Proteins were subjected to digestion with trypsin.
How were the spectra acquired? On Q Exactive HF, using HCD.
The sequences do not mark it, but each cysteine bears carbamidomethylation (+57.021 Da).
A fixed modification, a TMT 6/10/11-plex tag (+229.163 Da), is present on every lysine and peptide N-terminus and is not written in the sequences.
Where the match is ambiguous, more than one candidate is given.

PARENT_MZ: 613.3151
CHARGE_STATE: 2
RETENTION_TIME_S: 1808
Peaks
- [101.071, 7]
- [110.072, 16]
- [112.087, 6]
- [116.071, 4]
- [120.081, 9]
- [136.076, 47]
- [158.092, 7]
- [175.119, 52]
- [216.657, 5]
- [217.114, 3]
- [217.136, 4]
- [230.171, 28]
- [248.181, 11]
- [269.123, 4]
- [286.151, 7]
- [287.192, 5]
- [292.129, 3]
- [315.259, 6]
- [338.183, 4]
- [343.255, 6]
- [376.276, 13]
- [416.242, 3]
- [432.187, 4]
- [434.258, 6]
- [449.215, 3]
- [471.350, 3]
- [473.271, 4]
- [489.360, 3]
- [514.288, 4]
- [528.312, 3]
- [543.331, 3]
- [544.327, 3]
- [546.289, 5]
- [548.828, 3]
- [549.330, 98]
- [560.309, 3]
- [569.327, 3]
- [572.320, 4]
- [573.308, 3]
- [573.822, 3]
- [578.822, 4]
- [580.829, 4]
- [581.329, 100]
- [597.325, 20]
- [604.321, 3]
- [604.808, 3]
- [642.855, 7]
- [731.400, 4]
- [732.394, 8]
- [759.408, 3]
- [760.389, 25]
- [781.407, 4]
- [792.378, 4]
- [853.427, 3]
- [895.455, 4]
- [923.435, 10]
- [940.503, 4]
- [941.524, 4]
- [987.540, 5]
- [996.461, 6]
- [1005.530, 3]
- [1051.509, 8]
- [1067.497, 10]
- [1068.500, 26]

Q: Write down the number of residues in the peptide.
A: Length: 7 residues.

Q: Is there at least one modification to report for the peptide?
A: No modifications to list.

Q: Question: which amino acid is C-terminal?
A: Arginine, R.

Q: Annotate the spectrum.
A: 175.119 y1, 287.192 b1, 434.258 b2, 597.325 b3, 760.389 b4, 1051.509 b6, 158.092 y1-NH3, 286.151 y2-NH3, 449.215 y3-NH3, 569.327 a3, 732.394 a4, 604.808 parent-NH3++, 101.071 immonium Q, 112.087 immonium R-NH3, 120.081 immonium F, 136.076 immonium Y, 230.171 whole tag

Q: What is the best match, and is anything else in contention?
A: GFYYYQR
Probability: 99%

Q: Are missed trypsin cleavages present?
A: None.

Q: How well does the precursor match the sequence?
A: The deviation from the calculated m/z of 613.3138 is +2.1 ppm.